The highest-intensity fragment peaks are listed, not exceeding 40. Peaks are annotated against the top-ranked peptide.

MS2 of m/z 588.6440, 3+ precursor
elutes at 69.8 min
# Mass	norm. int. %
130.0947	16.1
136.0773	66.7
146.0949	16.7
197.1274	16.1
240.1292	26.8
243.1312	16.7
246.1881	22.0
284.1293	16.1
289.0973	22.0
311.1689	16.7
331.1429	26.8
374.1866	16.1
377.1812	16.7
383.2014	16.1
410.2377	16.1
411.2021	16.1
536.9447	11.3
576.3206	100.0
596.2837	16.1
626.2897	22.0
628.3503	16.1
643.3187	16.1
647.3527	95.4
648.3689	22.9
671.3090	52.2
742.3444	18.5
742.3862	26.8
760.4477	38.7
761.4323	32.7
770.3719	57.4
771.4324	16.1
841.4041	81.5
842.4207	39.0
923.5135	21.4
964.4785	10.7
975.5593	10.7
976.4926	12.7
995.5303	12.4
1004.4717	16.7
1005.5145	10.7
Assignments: y5 at 576.3206 | y6 at 647.3527 | y7 at 760.4477 | y8 at 923.5135 | b6 at 671.3090 | b7 at 770.3719 | b8 at 841.4041 | b9 at 1004.4717 | b5-H2O at 596.2837 | a6 at 643.3187 | a7 at 742.3862 | internal AGC[Carbamidomethyl] at 289.0973 | internal GC[Carbamidomethyl]L at 331.1429 | immonium Y at 136.0773
Best match: FEHSLGVAYLAGC[Carbamidomethyl]LVK [fairly confident]
Monoisotopic mass: 1762.9076 Da; Observed mass: 1762.910 Da; Order not fixed by the main ion series: F1-G6, G12-K16

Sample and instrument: Organism(s): Cyprinus carpio. Sample conditions: material: skin mucus; treatment: Ichthyophthirius multifiliis exposure by cohabitation; time: 1 day post-exposure; group: exposed 1 day. The protease here was trypsin. Instrument used: TripleTOF 5600.